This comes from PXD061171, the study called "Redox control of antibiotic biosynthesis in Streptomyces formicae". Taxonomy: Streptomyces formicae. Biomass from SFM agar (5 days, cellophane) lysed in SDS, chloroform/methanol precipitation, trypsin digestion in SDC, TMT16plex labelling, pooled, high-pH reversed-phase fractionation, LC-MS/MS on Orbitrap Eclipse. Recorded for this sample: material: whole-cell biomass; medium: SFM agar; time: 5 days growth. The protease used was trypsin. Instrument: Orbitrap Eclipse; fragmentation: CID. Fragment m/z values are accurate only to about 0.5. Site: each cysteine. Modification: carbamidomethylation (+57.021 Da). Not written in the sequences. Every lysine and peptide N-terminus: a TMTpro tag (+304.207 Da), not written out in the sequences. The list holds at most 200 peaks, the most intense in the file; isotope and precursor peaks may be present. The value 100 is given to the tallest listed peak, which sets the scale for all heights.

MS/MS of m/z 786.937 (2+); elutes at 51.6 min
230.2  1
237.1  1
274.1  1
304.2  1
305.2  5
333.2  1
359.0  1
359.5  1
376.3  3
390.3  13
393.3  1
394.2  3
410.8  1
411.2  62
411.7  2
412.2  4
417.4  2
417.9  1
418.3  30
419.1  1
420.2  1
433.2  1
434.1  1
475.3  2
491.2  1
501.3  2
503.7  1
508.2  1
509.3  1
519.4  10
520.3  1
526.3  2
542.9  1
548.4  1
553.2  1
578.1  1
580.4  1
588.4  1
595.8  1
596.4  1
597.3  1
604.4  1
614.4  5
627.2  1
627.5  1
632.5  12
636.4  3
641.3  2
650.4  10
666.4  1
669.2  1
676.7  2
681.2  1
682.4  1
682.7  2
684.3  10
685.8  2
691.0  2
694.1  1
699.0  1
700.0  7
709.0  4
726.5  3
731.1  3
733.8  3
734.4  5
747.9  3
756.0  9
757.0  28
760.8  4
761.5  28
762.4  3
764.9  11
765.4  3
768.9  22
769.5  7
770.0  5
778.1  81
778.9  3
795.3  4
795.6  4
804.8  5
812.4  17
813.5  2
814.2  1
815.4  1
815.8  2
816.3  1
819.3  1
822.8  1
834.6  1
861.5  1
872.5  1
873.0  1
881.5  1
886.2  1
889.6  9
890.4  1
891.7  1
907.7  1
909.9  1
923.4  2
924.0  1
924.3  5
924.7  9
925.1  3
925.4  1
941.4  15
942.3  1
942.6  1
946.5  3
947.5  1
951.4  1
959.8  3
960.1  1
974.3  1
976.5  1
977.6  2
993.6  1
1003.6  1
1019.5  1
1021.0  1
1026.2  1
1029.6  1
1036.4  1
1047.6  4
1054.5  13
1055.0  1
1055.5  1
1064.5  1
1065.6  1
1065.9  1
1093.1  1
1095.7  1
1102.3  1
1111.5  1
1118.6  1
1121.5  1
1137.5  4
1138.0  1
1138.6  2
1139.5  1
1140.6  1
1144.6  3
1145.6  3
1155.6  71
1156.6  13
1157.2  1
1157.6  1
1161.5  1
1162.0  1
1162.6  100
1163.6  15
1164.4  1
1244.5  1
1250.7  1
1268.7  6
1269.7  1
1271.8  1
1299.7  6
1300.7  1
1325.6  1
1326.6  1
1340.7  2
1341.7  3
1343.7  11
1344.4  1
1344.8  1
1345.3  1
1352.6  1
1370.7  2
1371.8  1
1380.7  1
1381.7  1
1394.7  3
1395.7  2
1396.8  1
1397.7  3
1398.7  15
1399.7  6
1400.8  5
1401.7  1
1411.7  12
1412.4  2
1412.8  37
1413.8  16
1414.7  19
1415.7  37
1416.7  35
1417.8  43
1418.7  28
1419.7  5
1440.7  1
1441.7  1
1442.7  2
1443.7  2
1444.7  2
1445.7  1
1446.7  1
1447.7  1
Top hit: ITIEQGTDHVR
Conf.: near certain
Modified residues: only the fixed ones
Formula: C61[13C]7H114N18[15N]2O22
Monoisotopic mass: 1571.8592 Da
Bond coverage: 10 of 10
Protein match: DUF427 domain-containing protein (KY5_5648c, A0A291QGM4)
Species: Streptomyces formicae
Observed mass: 1571.859 Da
Residues whose order the peaks leave open: none
Ion assignments: a(1) at 390.3; y(3)-NH3 at 394.2; y(3) at 411.2; b(1) at 418.3; b(1) iso1 at 419.1; b(2)-H2O at 501.3; b(2) at 519.4; b(2) iso1 at 520.3; b(3)-H2O at 614.4; b(3) at 632.5; b(9)(2+) at 650.4; y(6) at 684.3; b(4) at 761.5; b(4) iso1 at 762.4; p-H2O(2+) at 778.1; y(7)-NH3 at 795.3; y(7) at 812.4; y(7) iso1 at 813.5; b(5) at 889.6; b(5) iso1 at 890.4; y(8)-H2O at 923.4; y(8)-NH3 at 924.3; y(8) at 941.4; y(8) iso1 at 942.3; b(6) at 946.5; b(6) iso1 at 947.5; b(7) at 1047.6; y(9) at 1054.5; y(10)-H2O at 1137.5; b(8)-H2O at 1144.6; b(8)-NH3 at 1145.6; y(10) at 1155.6; y(10) iso1 at 1156.6; b(8) at 1162.6; b(8) iso1 at 1163.6; b(9) at 1299.7; b(9) iso1 at 1300.7; b(10) at 1398.7; b(10) iso1 at 1399.7